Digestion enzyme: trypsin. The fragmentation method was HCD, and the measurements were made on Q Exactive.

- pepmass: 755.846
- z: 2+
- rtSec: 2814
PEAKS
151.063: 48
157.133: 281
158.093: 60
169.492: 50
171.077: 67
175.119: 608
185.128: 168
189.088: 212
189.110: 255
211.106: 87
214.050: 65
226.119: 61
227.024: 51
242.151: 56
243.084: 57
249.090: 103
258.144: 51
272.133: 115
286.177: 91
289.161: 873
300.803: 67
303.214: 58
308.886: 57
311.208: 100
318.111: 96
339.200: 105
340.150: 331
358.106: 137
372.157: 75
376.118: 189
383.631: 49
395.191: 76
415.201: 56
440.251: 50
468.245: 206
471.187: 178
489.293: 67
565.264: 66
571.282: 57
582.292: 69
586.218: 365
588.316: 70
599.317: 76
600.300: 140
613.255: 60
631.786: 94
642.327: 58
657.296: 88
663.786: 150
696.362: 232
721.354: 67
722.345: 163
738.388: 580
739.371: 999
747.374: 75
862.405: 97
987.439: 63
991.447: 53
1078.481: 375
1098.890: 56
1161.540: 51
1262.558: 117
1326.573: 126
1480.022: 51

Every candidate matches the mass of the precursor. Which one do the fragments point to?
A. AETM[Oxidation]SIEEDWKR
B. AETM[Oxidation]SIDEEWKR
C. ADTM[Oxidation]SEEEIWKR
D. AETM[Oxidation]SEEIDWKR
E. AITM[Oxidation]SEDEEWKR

Candidate E.

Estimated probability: 99%
Peak annotations: 157.13 [a2] | 158.09 [y1-NH3] | 175.12 [y1] | 185.13 [b2] | 286.18 [b3] | 303.21 [y2] | 415.20 [b4-H2O] | 489.29 [y3] | 613.26 [y9^2] | 631.79 [y10-CH4SO^2] | 663.79 [y10^2] | 747.37 [y5] | 862.41 [y6] | 991.45 [y7] | 1078.48 [y8] | 1262.56 [y10-CH4SO] | 1326.57 [y10]